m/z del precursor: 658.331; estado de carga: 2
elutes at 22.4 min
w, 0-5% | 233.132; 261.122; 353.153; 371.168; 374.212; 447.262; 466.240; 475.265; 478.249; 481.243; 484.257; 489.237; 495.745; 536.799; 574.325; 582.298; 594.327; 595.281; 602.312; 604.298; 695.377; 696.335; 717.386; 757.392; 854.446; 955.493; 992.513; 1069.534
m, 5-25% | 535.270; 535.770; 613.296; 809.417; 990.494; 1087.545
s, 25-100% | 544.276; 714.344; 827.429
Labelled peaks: 371.168 [y_3 +HTN]; 484.257 [y_4 +L]; 613.296 [y_5 +E]; 714.344 [y_6 +T]; 827.429 [y_7 +L]; 990.494 [y_8 +Y]; 495.745 [y_8++]; 1087.545 [y_9 +P]; 544.276 [y_9++]; 489.237 [b_4]; 466.240 [y_4-H2O]; 595.281 [y_5-H2O]; 696.335 [y_6-H2O]; 809.417 [y_7-H2O]; 1069.534 [y_9-H2O]; 535.270 [y_9-H2O++]; 261.122 [internal PY]; 481.243 [internal TELH]; 604.298 [internal PYLTE]; 717.386 [internal PYLTEL]; 535.770 [y_9-H2O++ 13C]
Peptide call: DIPYLTELHTN 0.99
Mods: none
Calculated monoisotopic mass: 1314.6456 Da
Explained intensity: 88%
Bonds covered: 7 of 10
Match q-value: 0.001
Observed mass: 1314.647 Da
Termini: one end was not made by the enzyme

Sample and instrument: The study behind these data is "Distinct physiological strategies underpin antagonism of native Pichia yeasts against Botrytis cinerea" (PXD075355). Species listed for the study: Pichia kudriavzevii and Pichia kluyveri. Sample details: material: cells from culture; treatment: mono-culture. Peptides were generated by digestion with trypsin. The measurements were made on timsTOF Pro.